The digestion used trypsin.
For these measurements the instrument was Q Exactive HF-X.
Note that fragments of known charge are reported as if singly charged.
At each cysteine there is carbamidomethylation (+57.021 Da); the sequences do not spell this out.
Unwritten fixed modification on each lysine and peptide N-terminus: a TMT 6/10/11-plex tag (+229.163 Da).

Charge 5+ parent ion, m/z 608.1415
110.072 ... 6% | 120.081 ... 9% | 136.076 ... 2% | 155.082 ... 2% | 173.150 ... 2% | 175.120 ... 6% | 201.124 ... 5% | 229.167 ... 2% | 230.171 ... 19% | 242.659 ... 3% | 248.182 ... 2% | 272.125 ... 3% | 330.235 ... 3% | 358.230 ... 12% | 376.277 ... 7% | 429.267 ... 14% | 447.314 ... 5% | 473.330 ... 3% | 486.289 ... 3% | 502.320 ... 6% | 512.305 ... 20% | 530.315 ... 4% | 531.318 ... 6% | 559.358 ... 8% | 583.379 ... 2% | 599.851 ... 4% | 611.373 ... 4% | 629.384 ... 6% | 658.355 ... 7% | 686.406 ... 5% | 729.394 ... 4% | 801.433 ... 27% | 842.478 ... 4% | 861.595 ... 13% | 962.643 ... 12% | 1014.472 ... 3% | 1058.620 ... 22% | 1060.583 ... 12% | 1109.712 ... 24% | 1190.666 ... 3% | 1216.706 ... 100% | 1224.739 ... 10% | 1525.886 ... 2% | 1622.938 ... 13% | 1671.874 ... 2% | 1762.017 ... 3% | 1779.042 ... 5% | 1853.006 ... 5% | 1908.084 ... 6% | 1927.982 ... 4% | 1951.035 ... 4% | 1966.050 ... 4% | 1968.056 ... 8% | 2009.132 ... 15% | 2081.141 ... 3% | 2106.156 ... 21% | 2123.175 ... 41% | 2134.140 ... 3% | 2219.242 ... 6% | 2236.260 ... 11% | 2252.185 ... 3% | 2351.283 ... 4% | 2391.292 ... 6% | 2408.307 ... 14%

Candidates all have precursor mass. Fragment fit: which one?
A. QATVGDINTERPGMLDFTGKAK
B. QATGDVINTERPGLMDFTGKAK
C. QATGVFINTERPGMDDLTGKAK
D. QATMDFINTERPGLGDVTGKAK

Option A, QATVGDINTERPGMLDFTGKAK. b and y ions with a match: 22 for A, 18 for B, 10 for C and 7 for D.

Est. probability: 99%
Explained peaks: imm(F) at 120.081; internal-PG at 155.082; internal-TV at 201.124; intact tag at 230.171; internal-VGD at 272.125; a1 at 330.235; b1 at 358.230; y1 at 376.277; b2 at 429.267; y2 at 447.314; a3 at 502.320; b3-18 at 512.305; b3 at 530.315; b4-18 at 611.373; b4 at 629.384; b5 at 686.406; b6 at 801.433; y4 at 861.595; y5 at 962.643; y6 at 1109.712; y7 at 1224.739; y10 at 1525.886; y11 at 1622.938; y12-17 at 1762.017; y12 at 1779.042; y13 at 1908.084; b16 at 1927.982; y14 at 2009.132; y15-17 at 2106.156; y15 at 2123.175; y16-17 at 2219.242; y16 at 2236.260; y17 at 2351.283; y18-17 at 2391.292; y18 at 2408.307